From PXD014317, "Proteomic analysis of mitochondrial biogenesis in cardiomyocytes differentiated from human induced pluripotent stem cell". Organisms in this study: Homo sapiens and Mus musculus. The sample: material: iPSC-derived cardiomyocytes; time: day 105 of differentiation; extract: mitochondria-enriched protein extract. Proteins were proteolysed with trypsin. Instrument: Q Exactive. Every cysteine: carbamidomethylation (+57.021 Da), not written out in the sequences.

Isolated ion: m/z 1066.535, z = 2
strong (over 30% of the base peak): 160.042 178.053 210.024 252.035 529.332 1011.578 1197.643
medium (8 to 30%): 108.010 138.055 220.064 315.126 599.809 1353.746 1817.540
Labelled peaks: y5+ at 529.332, y10+ at 1011.578, y12+ +GE at 1197.643, y14+ +GV at 1353.746
Rank 1: VAAENMYGVGEPVQASPITAK (low, 60%)